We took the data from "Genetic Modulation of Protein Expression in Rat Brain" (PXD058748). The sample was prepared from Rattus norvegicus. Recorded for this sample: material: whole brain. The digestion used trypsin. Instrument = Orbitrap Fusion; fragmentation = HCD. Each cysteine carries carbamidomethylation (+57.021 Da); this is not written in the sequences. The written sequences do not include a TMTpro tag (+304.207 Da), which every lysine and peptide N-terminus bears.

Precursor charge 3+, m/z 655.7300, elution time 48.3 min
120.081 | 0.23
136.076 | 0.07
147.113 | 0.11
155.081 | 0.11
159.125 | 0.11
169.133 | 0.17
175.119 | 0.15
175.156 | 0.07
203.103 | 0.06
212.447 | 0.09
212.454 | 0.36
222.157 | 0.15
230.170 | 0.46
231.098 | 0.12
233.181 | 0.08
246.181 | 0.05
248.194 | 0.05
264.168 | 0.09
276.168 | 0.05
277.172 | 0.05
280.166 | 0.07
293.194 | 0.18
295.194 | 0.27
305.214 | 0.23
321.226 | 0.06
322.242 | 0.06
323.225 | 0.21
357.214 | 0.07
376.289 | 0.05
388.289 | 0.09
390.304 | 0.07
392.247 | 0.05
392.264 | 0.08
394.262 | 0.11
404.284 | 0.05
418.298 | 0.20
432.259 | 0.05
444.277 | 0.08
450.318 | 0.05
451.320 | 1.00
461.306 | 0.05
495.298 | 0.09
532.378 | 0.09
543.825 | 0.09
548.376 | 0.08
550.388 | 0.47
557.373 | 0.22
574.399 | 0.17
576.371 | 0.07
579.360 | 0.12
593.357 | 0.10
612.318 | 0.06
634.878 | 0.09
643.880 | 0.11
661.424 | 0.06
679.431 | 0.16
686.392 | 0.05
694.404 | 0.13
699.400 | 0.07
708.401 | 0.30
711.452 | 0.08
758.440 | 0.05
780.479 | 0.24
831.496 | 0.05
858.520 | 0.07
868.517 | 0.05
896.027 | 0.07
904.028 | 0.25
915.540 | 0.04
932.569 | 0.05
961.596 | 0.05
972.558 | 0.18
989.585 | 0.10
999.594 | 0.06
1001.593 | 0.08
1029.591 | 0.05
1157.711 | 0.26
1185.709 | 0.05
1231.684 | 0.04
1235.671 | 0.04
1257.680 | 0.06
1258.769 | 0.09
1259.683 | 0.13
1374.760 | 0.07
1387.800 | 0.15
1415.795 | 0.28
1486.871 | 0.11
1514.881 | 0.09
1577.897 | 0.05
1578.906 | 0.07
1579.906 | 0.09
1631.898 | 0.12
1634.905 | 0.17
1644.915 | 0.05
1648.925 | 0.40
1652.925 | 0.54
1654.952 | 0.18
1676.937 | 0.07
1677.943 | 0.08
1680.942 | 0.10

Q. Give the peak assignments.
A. 451.320 = y1 +K | 550.388 = y2 +V | 679.431 = y3 +E | 780.479 = y4 +T | 418.298 = b1 +L | 574.399 = b2 +R | 932.569 = b6 | 989.585 = b7 +G | 495.298 = b7++ | 543.825 = b8++ +P | 1185.709 = b9 +V | 593.357 = b9++ | 643.880 = b10++ +T | 1415.795 = b11 +E | 708.401 = b11++ | 532.378 = y2-H2O | 661.424 = y3-H2O | 1374.760 = y11-NH3 | 557.373 = b2-NH3 | 711.452 = b4-NH3 | 858.520 = b5-NH3 | 915.540 = b6-NH3 | 972.558 = b7-NH3 | 634.878 = b10-H2O++ | 699.400 = b11-H2O++ | 390.304 = a1 | 961.596 = a7 | 1157.711 = a9 | 1387.800 = a11 | 120.081 = imm. F | 305.214 = whole tag

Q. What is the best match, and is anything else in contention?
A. LRPGFGGPVTEVK
Estimated probability: 99%

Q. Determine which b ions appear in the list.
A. b1, b2, b6, b7, b8, b9, b10 and b11.

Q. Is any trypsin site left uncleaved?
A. It has none.

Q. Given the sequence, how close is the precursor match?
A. Taking 655.7308 as the calculated m/z, the error equals -1.1 ppm.

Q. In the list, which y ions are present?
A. y1, y2, y3 and y4.